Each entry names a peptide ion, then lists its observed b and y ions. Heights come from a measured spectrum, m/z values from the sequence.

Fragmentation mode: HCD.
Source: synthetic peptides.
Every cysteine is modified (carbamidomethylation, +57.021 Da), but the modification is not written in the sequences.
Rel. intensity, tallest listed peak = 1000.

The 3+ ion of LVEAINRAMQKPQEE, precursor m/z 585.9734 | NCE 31
m=148.060 h=52 <y1+>
m=213.160 h=241 <b2+>
m=277.103 h=6 <y2+>
m=342.202 h=31 <b3+>
m=398.737 h=4 <b7++>
m=405.162 h=12 <y3+>
m=413.239 h=16 <b4+>
m=502.214 h=286 <y4+>
m=558.777 h=8 <y9++>
m=615.798 h=53 <y10++>
m=630.309 h=46 <y5+>
m=672.340 h=99 <y11++>
m=707.859 h=264 <y12++>
m=758.368 h=16 <y6+>
m=772.380 h=1000 <y13++>
m=821.914 h=161 <y14++>
m=867.505 h=5 <b8+>
m=889.408 h=8 <y7+>
m=960.445 h=9 <y8+>
m=1230.590 h=7 <y10+>

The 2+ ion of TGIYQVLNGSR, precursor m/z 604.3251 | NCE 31
m=159.076 h=137 <b2+>
m=175.119 h=72 <y1+>
m=272.160 h=534 <b3+>
m=319.172 h=169 <y3+>
m=387.217 h=18 <y7++>
m=433.215 h=445 <y4+>
m=435.224 h=105 <b4+>
m=468.749 h=74 <y8++>
m=525.291 h=15 <y9++>
m=546.299 h=993 <y5+>
m=563.282 h=74 <b5+>
m=645.368 h=936 <y6+>
m=662.351 h=68 <b6+>
m=773.426 h=873 <y7+>
m=936.490 h=1000 <y8+>
m=1049.574 h=44 <y9+>
m=1106.595 h=31 <y10+>

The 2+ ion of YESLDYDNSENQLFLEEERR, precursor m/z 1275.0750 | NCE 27
m=175.119 h=81 <y1+>
m=331.220 h=147 <y2+>
m=460.263 h=73 <y3+>
m=589.305 h=86 <y4+>
m=667.347 h=27 <y10++>
m=775.384 h=43 <y12++>
m=832.405 h=1000 <y13++>
m=886.346 h=42 <b7+>
m=971.451 h=992 <y15++>
m=1028.964 h=45 <y16++>
m=1091.584 h=39 <y8+>
m=1129.022 h=258 <y18++>
m=1333.686 h=53 <y10+>